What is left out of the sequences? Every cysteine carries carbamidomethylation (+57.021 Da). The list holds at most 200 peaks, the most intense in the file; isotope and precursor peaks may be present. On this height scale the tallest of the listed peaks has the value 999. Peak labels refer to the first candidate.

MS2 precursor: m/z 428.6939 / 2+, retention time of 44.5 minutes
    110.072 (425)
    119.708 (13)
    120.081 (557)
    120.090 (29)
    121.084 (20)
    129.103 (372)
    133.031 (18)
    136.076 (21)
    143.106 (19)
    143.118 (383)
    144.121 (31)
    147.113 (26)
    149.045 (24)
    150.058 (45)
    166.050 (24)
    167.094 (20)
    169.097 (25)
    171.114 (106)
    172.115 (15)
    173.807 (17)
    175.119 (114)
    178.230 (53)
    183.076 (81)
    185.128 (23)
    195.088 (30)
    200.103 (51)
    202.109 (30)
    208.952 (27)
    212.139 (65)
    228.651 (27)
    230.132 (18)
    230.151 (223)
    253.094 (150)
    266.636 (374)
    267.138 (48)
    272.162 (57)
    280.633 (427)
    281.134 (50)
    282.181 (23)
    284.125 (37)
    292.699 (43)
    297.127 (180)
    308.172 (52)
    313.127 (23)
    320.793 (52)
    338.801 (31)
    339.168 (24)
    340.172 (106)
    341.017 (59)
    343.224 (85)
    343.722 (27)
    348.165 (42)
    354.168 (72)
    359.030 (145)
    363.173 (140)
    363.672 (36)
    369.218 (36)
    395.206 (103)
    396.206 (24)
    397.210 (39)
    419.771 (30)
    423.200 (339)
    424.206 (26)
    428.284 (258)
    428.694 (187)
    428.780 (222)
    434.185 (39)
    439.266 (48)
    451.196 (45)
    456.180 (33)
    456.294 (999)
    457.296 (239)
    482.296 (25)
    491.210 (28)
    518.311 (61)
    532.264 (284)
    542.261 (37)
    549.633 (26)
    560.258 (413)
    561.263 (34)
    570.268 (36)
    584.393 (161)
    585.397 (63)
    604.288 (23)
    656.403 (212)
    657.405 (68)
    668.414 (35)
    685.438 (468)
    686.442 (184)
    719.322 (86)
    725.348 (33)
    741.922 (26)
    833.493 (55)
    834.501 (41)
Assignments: 150.058 (y1 +M), 297.127 (y2 +F), 434.185 (y3 +H), 491.210 (y4 +G), 604.288 (y5 +L), 719.322 (y6 +D), 253.094 (b2 +HD), 423.200 (b4 +LG), 560.258 (b5 +H), 280.633 (b5²⁺), 354.168 (b6²⁺ +F), 348.165 (b3-H2O), 395.206 (a4), 532.264 (a5), 428.694 (precursor²⁺), 308.172 (internal-LGH), 110.072 (H immonium), 120.081 (F immonium), 121.084 (F immonium iso1), 281.134 (b5²⁺ iso1), 396.206 (a4 iso1), 424.206 (b4 iso1), 561.263 (b5 iso1)
Rank 1: HDLGHFM [near certain]
Modified residues: none; Chemical formula: C38H53N11O10S; Calculated monoisotopic mass: 855.3698 Da; Precursor mass error: +4.1 ppm; Share of listed intensity explained: 35%; Backbone bonds with an ion: 6 of 6; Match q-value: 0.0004; From protein: Flavin reductase (NADPH) (Blvrb, Q923D2)

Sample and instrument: Species of origin: Mus musculus. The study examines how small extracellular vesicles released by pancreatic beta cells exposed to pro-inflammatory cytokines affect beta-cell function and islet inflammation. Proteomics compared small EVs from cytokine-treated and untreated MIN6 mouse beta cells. Sample details: strain: MIN6; material: small extracellular vesicles from beta cells. The protease used was trypsin. The spectra come from Orbitrap Fusion Lumos, and fragmentation was by HCD.